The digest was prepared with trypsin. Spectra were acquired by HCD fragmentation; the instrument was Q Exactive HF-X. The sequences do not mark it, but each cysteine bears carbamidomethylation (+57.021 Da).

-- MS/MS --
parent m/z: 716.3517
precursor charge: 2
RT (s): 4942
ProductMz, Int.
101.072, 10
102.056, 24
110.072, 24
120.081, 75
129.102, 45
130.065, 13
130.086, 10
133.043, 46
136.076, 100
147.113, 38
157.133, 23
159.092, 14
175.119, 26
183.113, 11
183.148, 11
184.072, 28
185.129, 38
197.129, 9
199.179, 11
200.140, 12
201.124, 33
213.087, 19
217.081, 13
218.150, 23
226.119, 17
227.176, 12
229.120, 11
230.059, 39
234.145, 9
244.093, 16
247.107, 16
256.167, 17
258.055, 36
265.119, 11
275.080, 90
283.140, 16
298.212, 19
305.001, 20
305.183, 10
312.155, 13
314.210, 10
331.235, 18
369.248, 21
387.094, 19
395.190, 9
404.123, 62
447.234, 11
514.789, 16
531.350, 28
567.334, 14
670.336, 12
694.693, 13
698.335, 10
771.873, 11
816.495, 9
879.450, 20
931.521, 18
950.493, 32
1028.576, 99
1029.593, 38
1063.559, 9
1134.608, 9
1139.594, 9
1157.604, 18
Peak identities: imm E 102.056, y1-H2O 129.102, y1-NH3 130.086, a1 133.043, y1 147.113, imm W 159.092, y2-H2O 200.140, y2-NH3 201.124, y2 218.150, b2-NH3 258.055, b2 275.080, int LLA 298.212, int PDV 312.155, y3-NH3 314.210, y3 331.235, b3-NH3 387.094, b3 404.123, y9²⁺ 514.789, y5 531.350, y7 816.495, y8 931.521, y9 1028.576, y10-H2O 1139.594, y10 1157.604
ID: CNEPDVWSLLAK [99%]
Intensity explained: 47%
Bond coverage: 8 of 11
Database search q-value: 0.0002
Neutral mass: 1430.689 Da
Residues whose order the peaks leave open: C1-N2, V6-W7, S8-L9